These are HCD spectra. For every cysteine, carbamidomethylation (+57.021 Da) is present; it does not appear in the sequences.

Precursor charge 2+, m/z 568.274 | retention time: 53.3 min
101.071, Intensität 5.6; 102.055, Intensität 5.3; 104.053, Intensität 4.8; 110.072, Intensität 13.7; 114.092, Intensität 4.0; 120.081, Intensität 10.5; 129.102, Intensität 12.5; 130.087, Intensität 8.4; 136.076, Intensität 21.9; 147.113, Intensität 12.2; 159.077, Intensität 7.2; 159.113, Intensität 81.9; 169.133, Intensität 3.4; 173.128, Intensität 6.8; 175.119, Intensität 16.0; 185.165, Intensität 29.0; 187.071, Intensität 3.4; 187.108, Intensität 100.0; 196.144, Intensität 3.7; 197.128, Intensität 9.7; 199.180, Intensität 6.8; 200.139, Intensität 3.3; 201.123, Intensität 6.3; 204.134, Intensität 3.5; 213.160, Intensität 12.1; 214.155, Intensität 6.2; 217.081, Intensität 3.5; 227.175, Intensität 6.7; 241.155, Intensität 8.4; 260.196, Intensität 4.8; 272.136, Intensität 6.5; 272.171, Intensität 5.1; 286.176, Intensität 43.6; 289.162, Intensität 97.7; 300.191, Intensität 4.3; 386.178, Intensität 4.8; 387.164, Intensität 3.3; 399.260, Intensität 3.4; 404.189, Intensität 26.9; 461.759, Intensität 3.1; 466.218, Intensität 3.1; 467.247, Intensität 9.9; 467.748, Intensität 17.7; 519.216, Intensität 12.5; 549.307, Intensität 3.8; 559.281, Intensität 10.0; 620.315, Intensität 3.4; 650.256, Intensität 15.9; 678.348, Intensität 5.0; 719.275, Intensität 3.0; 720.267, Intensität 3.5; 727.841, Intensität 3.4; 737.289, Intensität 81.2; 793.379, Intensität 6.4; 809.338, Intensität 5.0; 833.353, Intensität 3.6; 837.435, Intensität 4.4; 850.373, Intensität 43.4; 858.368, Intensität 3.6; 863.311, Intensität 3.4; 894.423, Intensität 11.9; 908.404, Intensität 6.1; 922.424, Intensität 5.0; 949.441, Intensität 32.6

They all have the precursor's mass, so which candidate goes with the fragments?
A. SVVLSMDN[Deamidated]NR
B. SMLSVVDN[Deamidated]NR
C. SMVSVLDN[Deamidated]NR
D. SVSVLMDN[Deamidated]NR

The answer is A, SVVLSMDN[Deamidated]NR. In terms of matched b and y ions, the counts are 11 for A, 4 for B, 4 for C and 7 for D.

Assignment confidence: firm, 99%
Fragment ions:
104.053,immonium M
159.113,a2
173.128,int LS-28
175.119,y1
185.165,int VL-28
187.108,b2
201.123,int LS
213.160,int VL
272.136,y2-17
286.176,b3
289.162,y2
300.191,int VLS
386.178,y3-18
387.164,y3-17
399.260,b4
404.189,y3
466.218,y8-18^2
519.216,y4
650.256,y5
719.275,y6-18
720.267,y6-17
737.289,y6
833.353,y7-17
850.373,y7
949.441,y8